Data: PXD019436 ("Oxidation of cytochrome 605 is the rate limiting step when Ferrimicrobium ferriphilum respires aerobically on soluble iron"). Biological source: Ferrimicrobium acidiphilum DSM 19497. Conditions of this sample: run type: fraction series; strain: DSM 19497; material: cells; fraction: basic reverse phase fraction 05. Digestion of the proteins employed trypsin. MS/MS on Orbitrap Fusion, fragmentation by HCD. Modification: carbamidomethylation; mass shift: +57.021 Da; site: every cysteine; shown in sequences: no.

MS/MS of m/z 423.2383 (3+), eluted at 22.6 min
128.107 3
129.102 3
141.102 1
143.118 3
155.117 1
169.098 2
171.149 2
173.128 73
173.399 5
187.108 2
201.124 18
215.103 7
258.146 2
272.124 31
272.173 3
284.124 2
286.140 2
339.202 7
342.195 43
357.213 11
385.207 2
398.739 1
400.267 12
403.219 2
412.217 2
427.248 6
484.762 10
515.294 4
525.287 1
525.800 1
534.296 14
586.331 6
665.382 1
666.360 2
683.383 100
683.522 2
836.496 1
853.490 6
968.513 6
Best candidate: TVVDGLPADKPR (confident, 99%)
Mods: none
Precursor mass error: -0.1 ppm
Bonds covered: 9 of 11
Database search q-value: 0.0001
From protein: Queuine tRNA-ribosyltransferase (tgt, A0A0D8FYV2)
Taxon: Ferrimicrobium acidiphilum
Ions assigned: 683.383 is y(6), 173.128 is a(2), 342.195 is y(6)++, 272.124 is VDG internal, 201.124 is b(2), 534.296 is y(10)++, 400.267 is y(3), 484.762 is y(9)++, 339.202 is GLPA internal, 215.103 is VD internal, 853.490 is y(8), 586.331 is y(5), 968.513 is y(9), 427.248 is y(8)++, 515.294 is y(4), 272.173 is y(2), 284.124 is PAD internal, 385.207 is VDGL internal, 666.360 is y(6)-NH3, 187.108 is VD-CO internal, 286.140 is DGL internal, 169.098 is PA internal, 412.217 is PADK internal, 398.739 is y(7)++, 525.287 is y(10)-H2O++, 141.102 is PA-CO internal